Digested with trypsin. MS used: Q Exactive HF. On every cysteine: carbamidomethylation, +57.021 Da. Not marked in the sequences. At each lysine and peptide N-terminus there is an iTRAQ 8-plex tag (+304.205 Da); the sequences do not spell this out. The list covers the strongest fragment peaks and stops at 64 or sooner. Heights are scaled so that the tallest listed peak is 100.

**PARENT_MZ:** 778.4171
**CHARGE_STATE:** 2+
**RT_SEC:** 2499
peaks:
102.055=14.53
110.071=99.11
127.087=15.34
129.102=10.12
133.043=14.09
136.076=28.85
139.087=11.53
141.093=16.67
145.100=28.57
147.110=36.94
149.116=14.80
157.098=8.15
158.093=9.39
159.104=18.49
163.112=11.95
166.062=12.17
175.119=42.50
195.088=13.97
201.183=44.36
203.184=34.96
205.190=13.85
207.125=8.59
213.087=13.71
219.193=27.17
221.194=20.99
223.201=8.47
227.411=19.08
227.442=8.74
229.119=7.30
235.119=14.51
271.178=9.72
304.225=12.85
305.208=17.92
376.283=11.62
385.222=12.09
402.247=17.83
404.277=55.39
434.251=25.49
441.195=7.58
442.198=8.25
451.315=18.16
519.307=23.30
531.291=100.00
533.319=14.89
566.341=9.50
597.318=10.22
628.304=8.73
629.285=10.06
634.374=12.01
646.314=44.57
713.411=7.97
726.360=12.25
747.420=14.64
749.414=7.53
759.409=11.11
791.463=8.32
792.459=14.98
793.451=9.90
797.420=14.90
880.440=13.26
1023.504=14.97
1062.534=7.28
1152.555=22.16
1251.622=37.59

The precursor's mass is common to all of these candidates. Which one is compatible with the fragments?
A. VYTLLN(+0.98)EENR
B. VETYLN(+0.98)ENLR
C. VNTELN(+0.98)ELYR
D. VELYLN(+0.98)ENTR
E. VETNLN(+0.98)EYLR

It is B, VETYLN(+0.98)ENLR.

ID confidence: 99%
Annotation:
Imm-E 102.055
Imm-Y 136.076
y1-NH3+ 158.093
y1+ 175.119
y2-NH3+ 271.178
a1+ 376.283
y3-NH3+ 385.222
y3+ 402.247
b1+ 404.277
y4+ 531.291
b2+ 533.319
y5-H2O+ 628.304
y5-NH3+ 629.285
b3+ 634.374
y5+ 646.314
y6+ 759.409
b4+ 797.420
y8+ 1023.504
y9+ 1152.555
b8-NH3+ 1251.622